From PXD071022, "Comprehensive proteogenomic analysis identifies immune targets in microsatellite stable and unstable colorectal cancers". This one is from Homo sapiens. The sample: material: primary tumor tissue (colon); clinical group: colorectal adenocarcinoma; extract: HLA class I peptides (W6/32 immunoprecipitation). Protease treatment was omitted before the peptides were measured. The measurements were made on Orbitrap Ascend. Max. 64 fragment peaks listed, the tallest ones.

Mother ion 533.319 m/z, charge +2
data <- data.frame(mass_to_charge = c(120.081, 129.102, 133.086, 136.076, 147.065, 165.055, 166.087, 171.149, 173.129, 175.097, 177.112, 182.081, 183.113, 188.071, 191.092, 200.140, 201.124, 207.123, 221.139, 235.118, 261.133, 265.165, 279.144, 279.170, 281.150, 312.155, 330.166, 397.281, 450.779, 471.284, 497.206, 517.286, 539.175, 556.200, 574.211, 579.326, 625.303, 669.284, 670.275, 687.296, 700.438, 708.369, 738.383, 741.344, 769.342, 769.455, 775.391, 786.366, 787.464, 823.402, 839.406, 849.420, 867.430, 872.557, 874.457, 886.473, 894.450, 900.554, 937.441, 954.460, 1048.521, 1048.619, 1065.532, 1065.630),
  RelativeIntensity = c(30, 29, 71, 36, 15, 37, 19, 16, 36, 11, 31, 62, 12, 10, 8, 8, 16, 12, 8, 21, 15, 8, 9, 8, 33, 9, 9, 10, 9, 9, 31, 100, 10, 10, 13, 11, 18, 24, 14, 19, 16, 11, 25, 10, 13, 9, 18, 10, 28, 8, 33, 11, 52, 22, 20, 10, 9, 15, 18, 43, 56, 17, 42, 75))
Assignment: KTKQTISLF
Confidence: 90%
Elemental formula: C49H84N12O14; Monoisotopic mass: 1064.6230 Da; Matched intensity: 16%; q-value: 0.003; Species: Homo sapiens; Precursor neutral mass: 1064.623 Da
Fragment assignments:
- imm F, 120.081
- y1, 166.087
- y2, 279.170
- b8++, 450.779
- b6, 700.438
- b7-H2O, 769.455
- b7, 787.464
- a8, 872.557
- b8, 900.554
- parent, 1065.630
Apparently also in the isolation window: LSELKPMSY, charge 2, m/z 534.28; its peaks: y1 182.081, b2 201.124, b3 330.166, y4 497.206, y5 625.303, y6 738.383, y7 867.430, b8 886.473, y8 954.460